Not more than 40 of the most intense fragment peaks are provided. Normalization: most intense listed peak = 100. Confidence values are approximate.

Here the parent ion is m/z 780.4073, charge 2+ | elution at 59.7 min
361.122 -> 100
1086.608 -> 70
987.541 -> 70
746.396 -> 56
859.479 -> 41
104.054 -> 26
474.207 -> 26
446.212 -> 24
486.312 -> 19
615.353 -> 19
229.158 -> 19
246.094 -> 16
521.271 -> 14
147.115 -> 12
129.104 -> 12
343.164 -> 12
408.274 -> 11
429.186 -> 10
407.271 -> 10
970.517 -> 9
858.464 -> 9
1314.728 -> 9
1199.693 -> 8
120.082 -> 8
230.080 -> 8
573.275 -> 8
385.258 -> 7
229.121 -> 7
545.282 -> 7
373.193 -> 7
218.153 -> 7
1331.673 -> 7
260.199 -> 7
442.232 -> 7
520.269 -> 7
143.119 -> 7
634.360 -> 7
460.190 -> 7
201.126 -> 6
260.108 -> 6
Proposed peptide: MNDIVQIMETRPL (99%)
Calculated mass: 1558.7847 Da | Backbone bonds with an ion: 10 of 12 | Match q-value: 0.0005 | Measured neutral mass: 1558.800 Da | Peptide ends: one end was not made by the enzyme
Peak annotations: {"y2": 229.158, "y3": 385.258, "y4": 486.312, "y5": 615.353, "y6": 746.396, "y7": 859.479, "y8": 987.541, "y9": 1086.608, "y10": 1199.693, "y11": 1314.728, "b2": 246.094, "b3": 361.122, "b4": 474.207, "b5": 573.275, "b11": 1331.673, "y8-NH3": 970.517, "a4": 446.212, "a5": 545.282, "int. DI-CO": 201.126, "int. DI": 229.121, "int. ND": 230.080, "int. NDI": 343.164, "int. QIM": 373.193, "int. NDIV": 442.232, "immonium M": 104.054}

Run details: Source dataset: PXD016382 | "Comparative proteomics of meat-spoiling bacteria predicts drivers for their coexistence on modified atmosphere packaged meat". Experimental condition: material: bacterial cells; medium: meat simulation medium; time: exponential growth phase. Digestion: trypsin. Fragmentation by HCD; spectra measured on Q Exactive HF-X.